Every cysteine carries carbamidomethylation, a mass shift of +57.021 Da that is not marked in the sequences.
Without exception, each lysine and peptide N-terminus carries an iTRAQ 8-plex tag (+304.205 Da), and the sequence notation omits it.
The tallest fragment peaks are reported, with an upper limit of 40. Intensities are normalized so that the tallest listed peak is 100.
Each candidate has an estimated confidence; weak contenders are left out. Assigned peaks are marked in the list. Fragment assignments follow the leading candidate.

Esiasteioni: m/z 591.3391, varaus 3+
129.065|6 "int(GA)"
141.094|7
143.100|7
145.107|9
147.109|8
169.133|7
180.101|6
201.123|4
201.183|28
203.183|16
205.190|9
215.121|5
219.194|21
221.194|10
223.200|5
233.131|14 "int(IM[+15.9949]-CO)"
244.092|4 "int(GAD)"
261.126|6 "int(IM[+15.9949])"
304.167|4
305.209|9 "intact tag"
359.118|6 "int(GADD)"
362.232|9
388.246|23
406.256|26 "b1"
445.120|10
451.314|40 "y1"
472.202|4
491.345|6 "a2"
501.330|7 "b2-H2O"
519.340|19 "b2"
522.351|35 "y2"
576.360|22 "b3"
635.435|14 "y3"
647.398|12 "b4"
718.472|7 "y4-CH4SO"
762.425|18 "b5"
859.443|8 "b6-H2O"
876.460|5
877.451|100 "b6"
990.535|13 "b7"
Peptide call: TLGADDIM[+15.9949]LAK - confident
PTMs: oxidation on M8; Chemical formula: C63[13C]14H134N18[15N]2O24S; Theoretical neutral mass: 1771.0011 Da; Explained intensity: 65%; Neutral mass: 1770.995 Da; Stretches of unproven order: none

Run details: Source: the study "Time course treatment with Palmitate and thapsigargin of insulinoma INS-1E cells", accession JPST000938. The analysed material came from Rattus rattus. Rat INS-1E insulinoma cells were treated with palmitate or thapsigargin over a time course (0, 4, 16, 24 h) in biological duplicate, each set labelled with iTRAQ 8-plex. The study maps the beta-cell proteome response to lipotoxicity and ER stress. Sample conditions: material: INS-1E insulinoma cells; strain: INS-1E. Digestion protease: trypsin. Spectra from LTQ Orbitrap Velos, fragmentation method HCD.